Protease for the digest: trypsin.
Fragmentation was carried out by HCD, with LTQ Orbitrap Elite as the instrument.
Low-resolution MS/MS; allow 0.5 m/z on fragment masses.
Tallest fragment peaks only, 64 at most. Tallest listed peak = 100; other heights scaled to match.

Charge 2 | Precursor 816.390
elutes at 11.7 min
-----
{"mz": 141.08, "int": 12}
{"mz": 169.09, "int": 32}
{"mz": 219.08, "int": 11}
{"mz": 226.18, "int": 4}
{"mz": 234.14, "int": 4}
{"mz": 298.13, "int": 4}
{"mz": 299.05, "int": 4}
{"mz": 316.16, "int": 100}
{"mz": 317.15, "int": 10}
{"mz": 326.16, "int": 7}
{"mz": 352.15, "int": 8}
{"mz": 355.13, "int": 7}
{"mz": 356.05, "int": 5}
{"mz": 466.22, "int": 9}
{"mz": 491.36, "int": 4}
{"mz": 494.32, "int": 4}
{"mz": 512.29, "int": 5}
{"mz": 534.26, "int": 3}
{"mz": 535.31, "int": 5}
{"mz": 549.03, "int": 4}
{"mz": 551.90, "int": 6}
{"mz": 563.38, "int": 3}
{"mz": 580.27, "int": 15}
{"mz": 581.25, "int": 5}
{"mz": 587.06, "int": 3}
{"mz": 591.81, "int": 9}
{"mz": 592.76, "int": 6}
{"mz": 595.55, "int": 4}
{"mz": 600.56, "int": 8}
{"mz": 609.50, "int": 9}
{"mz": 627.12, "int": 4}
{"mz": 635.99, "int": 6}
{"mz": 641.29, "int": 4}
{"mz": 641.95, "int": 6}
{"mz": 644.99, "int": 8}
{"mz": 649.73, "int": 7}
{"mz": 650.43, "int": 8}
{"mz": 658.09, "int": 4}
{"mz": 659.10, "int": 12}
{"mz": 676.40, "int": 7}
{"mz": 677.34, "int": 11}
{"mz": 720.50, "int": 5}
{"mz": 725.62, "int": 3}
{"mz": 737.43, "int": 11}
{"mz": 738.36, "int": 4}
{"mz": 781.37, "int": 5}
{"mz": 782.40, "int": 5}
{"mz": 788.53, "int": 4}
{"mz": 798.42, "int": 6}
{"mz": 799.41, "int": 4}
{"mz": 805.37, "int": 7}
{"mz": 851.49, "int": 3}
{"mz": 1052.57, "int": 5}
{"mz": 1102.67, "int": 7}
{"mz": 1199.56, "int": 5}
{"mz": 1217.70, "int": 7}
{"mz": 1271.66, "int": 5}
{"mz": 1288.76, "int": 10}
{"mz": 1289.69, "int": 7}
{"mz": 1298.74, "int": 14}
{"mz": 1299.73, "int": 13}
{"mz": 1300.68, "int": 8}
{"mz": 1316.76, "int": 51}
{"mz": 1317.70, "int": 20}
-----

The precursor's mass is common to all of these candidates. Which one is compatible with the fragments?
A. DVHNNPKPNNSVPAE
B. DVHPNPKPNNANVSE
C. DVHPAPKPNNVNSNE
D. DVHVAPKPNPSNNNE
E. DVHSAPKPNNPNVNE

Answer A: DVHNNPKPNNSVPAE.

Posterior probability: 0.99
Explained peaks: y2+ = 219.08; y3+ = 316.16; y10+ = 1052.57; b3+ = 352.15; b4+ = 466.22; b5+ = 580.27; b6+ = 677.34; b7+ = 805.37; b11+ = 1217.70; b11++ = 609.50; b12+ = 1316.76; b12++ = 659.10; y3-H2O+ = 298.13; b5-NH3+ = 563.38; b7-NH3+ = 788.53; b11-H2O+ = 1199.56; b12-H2O+ = 1298.74; b5+ isotope = 581.25; b12-H2O+ isotope = 1299.73; b12+ isotope = 1317.70